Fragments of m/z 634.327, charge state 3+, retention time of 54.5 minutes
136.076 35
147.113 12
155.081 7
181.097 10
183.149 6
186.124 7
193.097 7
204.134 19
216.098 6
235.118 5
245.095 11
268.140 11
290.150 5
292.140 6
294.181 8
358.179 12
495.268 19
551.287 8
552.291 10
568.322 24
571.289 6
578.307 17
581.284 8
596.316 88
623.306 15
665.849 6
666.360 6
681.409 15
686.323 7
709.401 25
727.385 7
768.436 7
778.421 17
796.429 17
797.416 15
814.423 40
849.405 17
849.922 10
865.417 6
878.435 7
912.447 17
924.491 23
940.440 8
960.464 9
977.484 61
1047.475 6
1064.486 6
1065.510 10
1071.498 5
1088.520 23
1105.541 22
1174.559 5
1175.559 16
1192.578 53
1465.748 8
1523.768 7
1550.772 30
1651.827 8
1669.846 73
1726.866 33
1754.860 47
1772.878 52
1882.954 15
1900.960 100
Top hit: [Gln->pyro-Glu]-QRLNTLSQYSRYGFGK (confidence 0.99)
Share of listed intensity explained: 67%; Cleavages seen: 12 of 15; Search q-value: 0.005; Taxon: Homo sapiens; Neutral mass: 1899.959 Da; Order taken from the database: Q1-R2, L3-N4, Y12-G13
Fragment annotation:
y1 +K: 147.113
y2 +G: 204.134
y5 +YGF: 571.289
y6 +R: 727.385
y7 +S: 814.423
y8 +Y: 977.484
y9 +Q: 1105.541
y10 +S: 1192.578
b2 +[Gln->pyro-Glu]-QR: 268.140
b4 +LN: 495.268
b5 +T: 596.316
b6 +L: 709.401
b7 +S: 796.429
b8 +Q: 924.491
b11(2+) +YSR: 665.849
b13 +YG: 1550.772
b15 +FG: 1754.860
y2-H2O: 186.124
y8-NH3: 960.464
y9-NH3: 1088.520
y10-H2O: 1174.559
y10-NH3: 1175.559
b5-H2O: 578.307
b5-NH3(2+): 290.150
b7-H2O: 778.421
a5: 568.322
a6: 681.409
a7: 768.436
a15: 1726.866
prec: 1900.960
internal-NT: 216.098
imm Y: 136.076

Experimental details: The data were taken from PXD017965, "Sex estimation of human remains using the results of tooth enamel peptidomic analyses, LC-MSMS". The sample is from Homo sapiens. Conditions of this sample: material: tooth enamel (archaeological remains). Proteolytic digestion was not part of the sample preparation. The data come from Q Exactive.